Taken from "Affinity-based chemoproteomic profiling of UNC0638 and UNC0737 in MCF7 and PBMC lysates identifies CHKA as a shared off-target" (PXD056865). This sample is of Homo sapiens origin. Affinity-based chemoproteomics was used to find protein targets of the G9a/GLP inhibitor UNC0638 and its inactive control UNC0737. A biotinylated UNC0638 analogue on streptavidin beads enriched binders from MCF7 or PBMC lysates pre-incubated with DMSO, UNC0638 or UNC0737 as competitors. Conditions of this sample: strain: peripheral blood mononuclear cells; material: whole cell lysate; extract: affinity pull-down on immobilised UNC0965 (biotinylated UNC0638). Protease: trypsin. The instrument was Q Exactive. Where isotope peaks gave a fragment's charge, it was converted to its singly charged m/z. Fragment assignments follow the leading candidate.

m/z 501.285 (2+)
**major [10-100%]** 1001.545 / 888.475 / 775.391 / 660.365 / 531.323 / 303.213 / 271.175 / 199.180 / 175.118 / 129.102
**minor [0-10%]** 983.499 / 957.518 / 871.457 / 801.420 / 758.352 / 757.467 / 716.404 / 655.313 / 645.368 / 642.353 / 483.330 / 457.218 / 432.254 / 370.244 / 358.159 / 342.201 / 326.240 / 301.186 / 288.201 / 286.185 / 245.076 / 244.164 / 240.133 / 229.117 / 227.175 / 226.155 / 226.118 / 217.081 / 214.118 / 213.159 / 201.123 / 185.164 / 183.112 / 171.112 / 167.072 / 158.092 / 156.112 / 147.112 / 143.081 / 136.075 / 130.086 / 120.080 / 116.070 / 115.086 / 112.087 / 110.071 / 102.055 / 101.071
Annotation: 102.055: immonium E | 112.087: immonium R-NH3 | 158.092: y1-NH3 | 175.118: y1 | 199.180: a2 | 201.123: internal-LD-CO | 217.081: internal-DE-CO | 227.175: b2 | 229.117: internal-LD | 245.076: internal-DE | 286.185: y2-NH3 | 303.213: y2 | 342.201: b3 | 358.159: internal-LDE | 432.254: y3 | 531.323: y4 | 642.353: y5-H2O | 660.365: y5 | 775.391: y6 | 871.457: y7-NH3 | 888.475: y7
Proposed peptides:
* ILDEVEKR	secure, 99%
PTMs: none
Formula: C43H76N12O15
Cleavages seen: 7 of 7
Residues the ladder does not order: none